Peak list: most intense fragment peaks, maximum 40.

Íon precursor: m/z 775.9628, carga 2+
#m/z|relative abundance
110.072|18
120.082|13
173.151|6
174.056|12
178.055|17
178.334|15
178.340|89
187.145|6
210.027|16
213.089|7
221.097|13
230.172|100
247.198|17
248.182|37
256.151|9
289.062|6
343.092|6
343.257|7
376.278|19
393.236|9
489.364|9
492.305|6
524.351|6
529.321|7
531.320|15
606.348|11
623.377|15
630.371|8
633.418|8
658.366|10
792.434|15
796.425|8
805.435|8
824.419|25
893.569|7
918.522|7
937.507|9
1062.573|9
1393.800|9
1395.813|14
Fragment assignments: 120.082 -> immonium F | 230.172 -> intact tag | 376.278 -> y1+ | 489.364 -> y2+ | 529.321 -> b2+ | 630.371 -> a3+ | 633.418 -> y4+ | 658.366 -> b3+ | 805.435 -> b4+ | 893.569 -> y6+ | 918.522 -> b5+ | 1062.573 -> b7+
Matches: {"[TMT6plex]-AK[Succinyl]EFLGSLK[TMT6plex]": "90%"}
Modified residues: a TMT 6/10/11-plex tag on the N-terminus, succinylation on K2 and a TMT 6/10/11-plex tag on K9; Bond coverage: 6 of 8; Precursor neutral mass: 1549.911 Da

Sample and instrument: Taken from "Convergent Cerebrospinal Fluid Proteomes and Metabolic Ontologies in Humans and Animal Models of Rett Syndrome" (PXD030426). Species in the dataset: Homo sapiens and Rattus norvegicus. Enzyme: trypsin. The fragmentation method was HCD, and the measurements were made on Orbitrap Fusion Lumos.